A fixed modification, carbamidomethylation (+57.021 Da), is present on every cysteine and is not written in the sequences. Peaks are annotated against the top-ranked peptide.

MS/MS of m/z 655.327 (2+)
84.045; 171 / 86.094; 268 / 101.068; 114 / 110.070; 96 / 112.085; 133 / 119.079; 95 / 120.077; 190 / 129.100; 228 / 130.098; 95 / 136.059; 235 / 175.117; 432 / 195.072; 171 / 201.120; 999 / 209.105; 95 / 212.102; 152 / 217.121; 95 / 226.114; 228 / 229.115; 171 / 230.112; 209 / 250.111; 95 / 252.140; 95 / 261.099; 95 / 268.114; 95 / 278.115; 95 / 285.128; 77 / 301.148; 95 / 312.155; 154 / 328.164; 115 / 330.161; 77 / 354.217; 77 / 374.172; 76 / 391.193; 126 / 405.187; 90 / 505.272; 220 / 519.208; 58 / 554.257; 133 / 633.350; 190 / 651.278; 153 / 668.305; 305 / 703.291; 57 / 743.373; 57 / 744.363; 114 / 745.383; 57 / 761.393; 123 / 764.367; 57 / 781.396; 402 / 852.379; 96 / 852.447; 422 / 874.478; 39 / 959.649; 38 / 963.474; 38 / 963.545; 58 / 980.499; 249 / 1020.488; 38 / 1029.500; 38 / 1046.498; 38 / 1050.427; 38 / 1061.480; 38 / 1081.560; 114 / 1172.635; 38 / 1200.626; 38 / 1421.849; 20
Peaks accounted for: 175.12 y1; 391.19 y3; 554.26 y4; 668.31 y5; 781.40 y6; 852.45 y7; 980.50 y8; 1081.56 y9; 229.12 b2; 330.16 b3; 1020.49 b9; 374.17 y3-NH3; 651.28 y5-NH3; 764.37 y6-NH3; 963.47 y8-NH3; 312.16 b3-H2O; 201.12 a2; 212.10 int. TQ-H2O; 230.11 int. TQ; 278.12 int. NY; 301.15 int. TQA; 84.05 Q-NH3 immonium; 86.09 L/I immonium; 101.07 Q immonium; 112.09 R-NH3 immonium
Plausible peptides:
1. DLTQALNYTDR (confidence 0.99)
Formula: C55H88N16O21; Share of listed intensity explained: 59%; Bond coverage: 9 of 10; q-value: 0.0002; Order not fixed by the main ion series: D1-L2

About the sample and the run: Peptides were produced with trypsin as the protease.